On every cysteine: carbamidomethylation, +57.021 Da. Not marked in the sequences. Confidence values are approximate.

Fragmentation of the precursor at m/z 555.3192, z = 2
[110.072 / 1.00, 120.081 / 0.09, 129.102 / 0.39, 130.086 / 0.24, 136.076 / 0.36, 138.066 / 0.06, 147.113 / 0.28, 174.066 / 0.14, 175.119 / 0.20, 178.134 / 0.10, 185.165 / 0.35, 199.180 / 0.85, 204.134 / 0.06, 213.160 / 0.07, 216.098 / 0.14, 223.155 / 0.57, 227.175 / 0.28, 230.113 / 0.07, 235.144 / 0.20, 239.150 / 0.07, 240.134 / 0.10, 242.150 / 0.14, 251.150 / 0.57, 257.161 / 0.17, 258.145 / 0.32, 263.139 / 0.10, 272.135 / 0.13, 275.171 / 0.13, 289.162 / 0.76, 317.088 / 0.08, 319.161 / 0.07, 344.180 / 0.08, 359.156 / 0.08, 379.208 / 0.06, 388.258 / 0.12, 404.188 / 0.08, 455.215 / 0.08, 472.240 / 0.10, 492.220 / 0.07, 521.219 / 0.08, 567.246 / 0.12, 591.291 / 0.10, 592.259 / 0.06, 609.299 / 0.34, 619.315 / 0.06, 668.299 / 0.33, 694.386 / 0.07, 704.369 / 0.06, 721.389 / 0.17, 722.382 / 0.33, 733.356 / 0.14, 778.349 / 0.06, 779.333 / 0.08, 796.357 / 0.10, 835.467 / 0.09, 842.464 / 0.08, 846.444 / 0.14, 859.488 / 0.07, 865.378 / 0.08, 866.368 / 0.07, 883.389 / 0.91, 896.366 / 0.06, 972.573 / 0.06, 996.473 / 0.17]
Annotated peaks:
  110.072 imm H
  129.102 y1-H2O+
  130.086 y1-NH3+
  147.113 y1+
  223.155 a2+
  251.150 b2+
  257.161 y2-H2O+
  258.145 y2-NH3+
  275.171 y2+
  344.180 internal TEI
  359.156 internal QTE
  379.208 b3+
  388.258 y3+
  472.240 internal LQTE
  591.291 b5-H2O+
  609.299 b5+
  694.386 a6+
  704.369 b6-H2O+
  722.382 b6+
  835.467 b7+
  842.464 y7-NH3+
  859.488 y7+
  972.573 y8+
Putative peptide: HLQTEILQK - confident, 99%
PTMs: none
Chemical formula: C49H84N14O15
Monoisotopic mass: 1108.6241 Da
Mass error: -0.2 ppm
Explained intensity: 42%

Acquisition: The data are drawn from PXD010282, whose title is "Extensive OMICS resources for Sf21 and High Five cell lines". The study's record names Spodoptera frugiperda and Trichoplusia ni. Sample conditions: strain: Sf21; material: cells; extract: tryptic peptides, high pH reversed-phase prefractionated; method: MaxQuant Andromeda peak list, HCD FTMS. The proteins underwent trypsin digestion. The peak lists were processed by MaxQuant, which moves fragments of known charge to their 1+ m/z.